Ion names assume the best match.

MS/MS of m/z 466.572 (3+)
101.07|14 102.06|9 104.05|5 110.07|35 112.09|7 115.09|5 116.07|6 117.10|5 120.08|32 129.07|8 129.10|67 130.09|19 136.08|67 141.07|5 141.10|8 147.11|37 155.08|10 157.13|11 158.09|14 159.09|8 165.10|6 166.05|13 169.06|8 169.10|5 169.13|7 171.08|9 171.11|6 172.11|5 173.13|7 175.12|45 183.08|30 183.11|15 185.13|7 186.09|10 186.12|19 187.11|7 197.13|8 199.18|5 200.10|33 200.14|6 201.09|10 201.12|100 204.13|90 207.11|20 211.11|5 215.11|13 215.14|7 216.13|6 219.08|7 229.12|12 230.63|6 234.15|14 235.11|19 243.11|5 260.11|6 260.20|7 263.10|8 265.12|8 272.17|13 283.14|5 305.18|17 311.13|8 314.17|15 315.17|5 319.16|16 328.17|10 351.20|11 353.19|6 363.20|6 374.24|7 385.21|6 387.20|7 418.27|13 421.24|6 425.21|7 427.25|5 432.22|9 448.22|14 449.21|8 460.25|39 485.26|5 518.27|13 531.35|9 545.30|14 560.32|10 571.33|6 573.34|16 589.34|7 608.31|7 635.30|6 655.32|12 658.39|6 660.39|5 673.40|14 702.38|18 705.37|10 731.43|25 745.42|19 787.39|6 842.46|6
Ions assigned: 175.12 is y(1) | 363.20 is y(3) | 460.25 is y(4) | 230.63 is y(4)^2+ | 589.34 is b(5) | 158.09 is y(1)-NH3 | 571.33 is b(5)-H2O | 112.09 is immonium R-NH3 | 136.08 is immonium Y
Best hit: KTYPVYADPTSR
Estimated confidence: strong
Elemental formula: C63H96N16O20 | Theoretical neutral mass: 1396.6987 Da | Explained intensity: 14% | Bonds covered: 4 of 11 | Protein match: Polarity defective-5 (pod-5, Q1K7Q6) | Position in protein: 219-230 | Precursor neutral mass: 1396.694 Da

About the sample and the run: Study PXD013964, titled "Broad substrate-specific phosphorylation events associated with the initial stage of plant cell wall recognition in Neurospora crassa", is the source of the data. The origin of the sample is Neurospora crassa. The sample: strain: FGSC 2489; genotype: wild type; medium: Vogel's salts, pre-grown on 2% sucrose; treatment: glucomannodextrins; dose: 2 mM; time: 2 minute. The protein sample was treated with trypsin for digestion. MS/MS acquired on Q Exactive.